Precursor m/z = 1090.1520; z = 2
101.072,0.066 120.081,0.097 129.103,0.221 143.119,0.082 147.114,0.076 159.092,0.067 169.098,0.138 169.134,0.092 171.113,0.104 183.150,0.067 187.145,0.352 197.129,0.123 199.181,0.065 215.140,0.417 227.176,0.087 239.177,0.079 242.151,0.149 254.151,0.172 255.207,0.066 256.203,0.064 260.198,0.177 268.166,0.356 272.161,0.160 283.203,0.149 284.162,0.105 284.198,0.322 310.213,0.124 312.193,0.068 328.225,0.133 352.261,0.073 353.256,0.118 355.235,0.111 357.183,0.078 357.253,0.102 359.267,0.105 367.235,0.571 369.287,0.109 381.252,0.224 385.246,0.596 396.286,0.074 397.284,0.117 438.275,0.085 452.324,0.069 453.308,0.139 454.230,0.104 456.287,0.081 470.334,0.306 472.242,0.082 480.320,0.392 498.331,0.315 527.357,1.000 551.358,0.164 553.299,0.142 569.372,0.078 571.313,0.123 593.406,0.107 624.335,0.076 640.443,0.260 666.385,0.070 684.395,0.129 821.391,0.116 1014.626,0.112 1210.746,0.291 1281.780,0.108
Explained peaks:
m/z 147.114: y1
m/z 260.198: y2
m/z 359.267: y3
m/z 527.357: y5
m/z 640.443: y6
m/z 1014.626: y10
m/z 1210.746: y12
m/z 1281.780: y13
m/z 215.140: b2
m/z 328.225: b3
m/z 385.246: b4
m/z 498.331: b5
m/z 129.103: y1-H2O
m/z 197.129: b2-H2O
m/z 310.213: b3-H2O
m/z 367.235: b4-H2O
m/z 480.320: b5-H2O
m/z 593.406: b6-H2O
m/z 187.145: a2
m/z 357.253: a4
m/z 470.334: a5
m/z 143.119: internal LG-CO
m/z 169.098: internal AP
m/z 171.113: internal LG
m/z 199.181: internal LL-CO
m/z 227.176: internal LL
m/z 268.166: internal APV
m/z 284.162: internal PVS
m/z 284.198: internal LLG
m/z 355.235: internal GIIA
m/z 381.252: internal VLPA
m/z 397.284: internal LLGI
m/z 472.242: internal PVSST
m/z 571.313: internal PVSSTV
Candidate: TLLGIIATDAPVSSTVLPAVLK (almost certain, 99%)
Mass error: +0.9 ppm; Bonds covered: 12 of 21; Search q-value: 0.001; Protein match: Arginine biosynthesis bifunctional protein ArgJ, mitochondrial (B9K17.150, A7UWD5); Taxon: Neurospora crassa; Specificity: one end was not made by the enzyme

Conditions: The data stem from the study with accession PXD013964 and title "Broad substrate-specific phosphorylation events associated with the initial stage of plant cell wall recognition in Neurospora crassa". The sample under study is from Neurospora crassa. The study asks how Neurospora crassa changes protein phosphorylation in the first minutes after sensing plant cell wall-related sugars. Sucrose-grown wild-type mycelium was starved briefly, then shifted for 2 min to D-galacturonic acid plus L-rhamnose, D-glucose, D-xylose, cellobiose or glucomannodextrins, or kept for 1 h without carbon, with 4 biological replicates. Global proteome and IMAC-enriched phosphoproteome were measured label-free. The sample: strain: FGSC 2489; genotype: wild type; medium: Vogel's salts, pre-grown on 2% sucrose; treatment: cellobiose; dose: 0.5%; time: 2 minute. The peptides come from proteins digested with trypsin. MS instrument: Q Exactive.